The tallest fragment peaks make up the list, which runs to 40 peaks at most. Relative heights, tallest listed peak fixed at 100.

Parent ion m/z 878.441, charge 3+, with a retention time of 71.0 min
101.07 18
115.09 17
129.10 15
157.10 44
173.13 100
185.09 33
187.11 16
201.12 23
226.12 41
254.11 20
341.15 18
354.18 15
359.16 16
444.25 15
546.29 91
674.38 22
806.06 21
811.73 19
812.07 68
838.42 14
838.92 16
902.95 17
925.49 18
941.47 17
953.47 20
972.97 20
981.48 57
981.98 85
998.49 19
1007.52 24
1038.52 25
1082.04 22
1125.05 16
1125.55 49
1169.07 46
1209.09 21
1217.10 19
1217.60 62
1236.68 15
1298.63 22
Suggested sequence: TVPSSSLGTQTYIC(cam)NVNHKPSNTK 90%
PTMs: carbamidomethylation on C14 | Chemical formula: C111H181N33O39S | Theoretical neutral mass: 2632.2915 Da | Share of listed intensity explained: 47% | Bond coverage: 8 of 23
Fragment assignments: 173.13 -> a2 | 546.29 -> y5 | 981.98 -> y17^2 iso1 | 981.48 -> y17^2 | 201.12 -> b2 | 674.38 -> y6 | 1298.63 -> y11 | 972.97 -> y17-17^2 | 1217.10 -> y22^2 | 811.73 -> y22^3 | 925.49 -> y8 | 101.07 -> immonium Q | 359.16 -> int(PSSS) | 838.92 -> y14^2 iso1 | 1125.05 -> y20^2 | 129.10 -> y1-18 | 838.42 -> y14^2

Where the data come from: The sample under study is from Homo sapiens. Sample details: material: stimulated saliva; extract: LysC and trypsin digest; method: nano-LC C18 reversed phase, Q Exactive HF, top12 DDA HCD. The peptide ions were fragmented by HCD.